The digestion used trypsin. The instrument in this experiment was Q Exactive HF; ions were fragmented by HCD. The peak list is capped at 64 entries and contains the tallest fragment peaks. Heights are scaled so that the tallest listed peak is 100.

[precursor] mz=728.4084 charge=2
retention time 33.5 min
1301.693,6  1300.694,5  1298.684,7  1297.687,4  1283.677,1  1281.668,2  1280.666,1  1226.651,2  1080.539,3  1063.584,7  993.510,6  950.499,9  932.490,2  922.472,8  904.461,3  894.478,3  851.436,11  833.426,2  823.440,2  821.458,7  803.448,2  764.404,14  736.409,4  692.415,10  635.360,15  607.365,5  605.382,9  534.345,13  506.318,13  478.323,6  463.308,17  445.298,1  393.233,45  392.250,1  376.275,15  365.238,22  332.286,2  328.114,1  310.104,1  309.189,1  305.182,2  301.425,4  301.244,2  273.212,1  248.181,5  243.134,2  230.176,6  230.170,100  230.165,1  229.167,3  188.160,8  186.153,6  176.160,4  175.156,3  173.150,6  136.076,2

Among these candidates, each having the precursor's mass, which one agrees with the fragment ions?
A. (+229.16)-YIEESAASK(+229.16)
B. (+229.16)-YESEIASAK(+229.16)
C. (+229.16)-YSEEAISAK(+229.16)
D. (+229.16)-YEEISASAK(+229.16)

A. Matched b and y ions by option: 16 for A, 8 for B, 6 for C and 10 for D.

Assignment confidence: secure
Peaks accounted for:
376.275  y1
463.308  y2
534.345  y3
605.382  y4
692.415  y5
821.458  y6
950.499  y7
1063.584  y8
393.233  b1
506.318  b2
635.360  b3
764.404  b4
851.436  b5
922.472  b6
993.510  b7
1080.539  b8
445.298  y2-H2O
803.448  y6-H2O
932.490  y7-H2O
833.426  b5-H2O
904.461  b6-H2O
365.238  a1
478.323  a2
607.365  a3
736.409  a4
823.440  a5
894.478  a6
243.134  int(IE)
136.076  imm. Y
230.170  cleaved tag